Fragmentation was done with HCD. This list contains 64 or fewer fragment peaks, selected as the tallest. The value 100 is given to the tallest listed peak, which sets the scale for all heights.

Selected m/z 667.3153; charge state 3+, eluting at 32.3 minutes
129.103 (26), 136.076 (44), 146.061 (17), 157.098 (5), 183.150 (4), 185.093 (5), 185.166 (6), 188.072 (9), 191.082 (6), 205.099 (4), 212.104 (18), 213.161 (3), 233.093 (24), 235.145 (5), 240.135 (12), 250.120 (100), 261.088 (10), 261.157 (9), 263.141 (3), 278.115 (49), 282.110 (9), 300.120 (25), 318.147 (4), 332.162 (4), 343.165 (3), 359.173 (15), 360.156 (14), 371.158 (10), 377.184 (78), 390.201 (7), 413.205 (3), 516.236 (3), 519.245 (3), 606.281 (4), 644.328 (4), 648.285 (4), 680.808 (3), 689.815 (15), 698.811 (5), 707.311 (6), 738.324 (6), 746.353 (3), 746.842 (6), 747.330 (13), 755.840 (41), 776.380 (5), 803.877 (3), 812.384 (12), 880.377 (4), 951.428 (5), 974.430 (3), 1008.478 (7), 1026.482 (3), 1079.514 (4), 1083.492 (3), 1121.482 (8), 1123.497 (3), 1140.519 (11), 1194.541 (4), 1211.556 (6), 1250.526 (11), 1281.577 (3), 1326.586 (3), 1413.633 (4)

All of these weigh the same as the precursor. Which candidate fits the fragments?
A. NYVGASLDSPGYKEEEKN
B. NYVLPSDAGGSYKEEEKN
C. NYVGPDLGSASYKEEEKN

NYVLPSDAGGSYKEEEKN, choice B.

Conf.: near certain
Ion assignments: 250.120 a(2), 377.184 b(3), 278.115 b(2), 136.076 immonium Y, 755.840 y(14)^2, 300.120 int PSD, 359.173 b(3)-18, 360.156 b(3)-17, 747.330 y(14)-17^2, 812.384 y(15)^2, 1140.519 y(10), 371.158 int PSDA, 261.088 b(2)-17, 261.157 y(2), 282.110 int PSD-18, 1008.478 y(8)-18, 390.201 y(3), 746.842 y(14)-18^2, 185.166 int VL-28, 707.311 y(13)^2, 1211.556 y(11), 235.145 int YV-28, 157.098 int PS-28, 185.093 int PS, 776.380 y(6), 698.811 y(13)-17^2, 1413.633 y(13), 1194.541 y(11)-17, 648.285 y(5), 606.281 y(11)^2, 803.877 y(15)-17^2, 413.205 int LPSD, 1326.586 y(12), 213.161 int VL, 516.236 int KEEE, 1123.497 y(10)-17, 519.245 y(4), 1083.492 y(9), 1026.482 y(8), 263.141 int YV